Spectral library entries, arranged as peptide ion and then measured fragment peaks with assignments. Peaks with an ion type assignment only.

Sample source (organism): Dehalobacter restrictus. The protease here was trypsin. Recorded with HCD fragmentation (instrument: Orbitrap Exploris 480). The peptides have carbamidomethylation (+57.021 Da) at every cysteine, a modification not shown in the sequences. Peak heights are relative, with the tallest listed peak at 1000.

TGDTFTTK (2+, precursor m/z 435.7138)
- 120.081 | 818 (imm. F)
- 129.102 | 404 (y1-H2O)
- 130.086 | 202 (y1-NH3)
- 131.082 | 692 (a2)
- 147.113 | 446 (y1)
- 159.076 | 655 (b2)
- 248.161 | 408 (y2)
- 256.093 | 128 (b3-H2O)
- 274.103 | 209 (b3)
- 349.208 | 436 (y3)
- 496.278 | 296 (y4)
- 597.324 | 514 (y5)
- 694.342 | 109 (y6-H2O)
- 712.351 | 671 (y6)
- 751.362 | 191 (y7-H2O)
- 769.372 | 1000 (y7)
Chance of being right: 0.99